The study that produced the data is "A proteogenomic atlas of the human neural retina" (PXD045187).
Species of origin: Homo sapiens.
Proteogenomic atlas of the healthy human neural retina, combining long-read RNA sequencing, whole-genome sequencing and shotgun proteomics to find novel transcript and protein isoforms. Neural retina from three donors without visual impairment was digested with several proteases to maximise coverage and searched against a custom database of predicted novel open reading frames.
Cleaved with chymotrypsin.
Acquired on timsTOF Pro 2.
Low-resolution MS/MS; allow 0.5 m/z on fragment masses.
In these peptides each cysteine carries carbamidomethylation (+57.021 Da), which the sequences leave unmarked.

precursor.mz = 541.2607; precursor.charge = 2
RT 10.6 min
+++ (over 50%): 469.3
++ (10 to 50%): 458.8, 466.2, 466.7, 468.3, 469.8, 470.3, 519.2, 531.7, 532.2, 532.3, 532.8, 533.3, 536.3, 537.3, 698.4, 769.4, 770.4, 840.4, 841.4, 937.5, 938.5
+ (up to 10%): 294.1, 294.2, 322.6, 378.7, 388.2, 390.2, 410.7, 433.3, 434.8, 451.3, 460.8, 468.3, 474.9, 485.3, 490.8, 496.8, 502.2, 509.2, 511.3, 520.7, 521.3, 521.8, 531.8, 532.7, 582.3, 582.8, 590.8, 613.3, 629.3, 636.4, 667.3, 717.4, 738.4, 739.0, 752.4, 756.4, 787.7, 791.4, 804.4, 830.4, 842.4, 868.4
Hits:
- GSPAATETGKY	secure
Elemental formula: C46H72N12O18
Calculated monoisotopic mass: 1080.5088 Da
Precursor error: -1.8 ppm
Share of listed intensity explained: 34%
Annotation: 451.3 y4-NH3, 468.3 y4, 469.3 y9^2, 485.3 b6, 532.3 precursor-H2O^2, 698.4 y6, 752.4 y7-NH3, 769.4 y7, 770.4 y7+i, 840.4 y8, 937.5 y9, 938.5 y9+i